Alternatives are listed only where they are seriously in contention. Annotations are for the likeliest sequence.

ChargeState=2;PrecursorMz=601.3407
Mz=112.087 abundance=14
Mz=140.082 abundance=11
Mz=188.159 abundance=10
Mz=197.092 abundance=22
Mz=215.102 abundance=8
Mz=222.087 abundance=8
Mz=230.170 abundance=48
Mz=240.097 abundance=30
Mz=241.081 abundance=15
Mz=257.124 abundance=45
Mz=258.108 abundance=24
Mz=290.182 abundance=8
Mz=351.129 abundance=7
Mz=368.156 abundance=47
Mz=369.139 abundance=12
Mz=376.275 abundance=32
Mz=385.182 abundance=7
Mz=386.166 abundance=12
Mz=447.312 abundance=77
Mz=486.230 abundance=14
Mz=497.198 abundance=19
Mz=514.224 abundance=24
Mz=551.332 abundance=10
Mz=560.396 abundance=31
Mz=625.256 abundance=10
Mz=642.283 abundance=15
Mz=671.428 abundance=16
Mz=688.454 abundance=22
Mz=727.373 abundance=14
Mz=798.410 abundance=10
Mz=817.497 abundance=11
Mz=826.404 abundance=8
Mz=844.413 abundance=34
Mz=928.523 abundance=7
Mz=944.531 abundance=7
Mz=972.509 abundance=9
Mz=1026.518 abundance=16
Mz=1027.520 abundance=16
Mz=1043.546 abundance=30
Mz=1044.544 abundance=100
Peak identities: 376.275 y(1) +K[+229.1629] | 447.312 y(2) +A | 560.396 y(3) +I | 688.454 y(4) +Q | 817.497 y(5) +E | 257.124 b(2) +QQ | 385.182 b(3) +Q | 514.224 b(4) +E | 642.283 b(5) +Q | 826.404 b(7) +IA | 671.428 y(4)-NH3 | 928.523 y(6)-NH3 | 240.097 b(2)-NH3 | 368.156 b(3)-NH3 | 497.198 b(4)-NH3 | 625.256 b(5)-NH3 | 486.230 a(4) | 798.410 a(7) | 258.108 internal-QE | 386.166 internal-QQE | 230.170 tag ion
Leading candidate: QQQEQIAK[+229.1629]
Conf.: 0.99
Calculated monoisotopic mass: 1200.6665 Da | Mass error: +0.3 ppm | Cleavages seen: 6 of 7 | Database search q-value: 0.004 | Protein's organism: Homo sapiens

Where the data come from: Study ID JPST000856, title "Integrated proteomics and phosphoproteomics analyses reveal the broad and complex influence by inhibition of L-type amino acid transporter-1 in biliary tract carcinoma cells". The biological material was derived from Homo sapiens. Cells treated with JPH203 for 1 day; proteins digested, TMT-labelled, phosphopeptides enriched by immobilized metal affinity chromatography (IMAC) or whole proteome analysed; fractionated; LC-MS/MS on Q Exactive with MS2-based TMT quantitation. Proteins were proteolysed with trypsin. Instrument of acquisition: Q Exactive.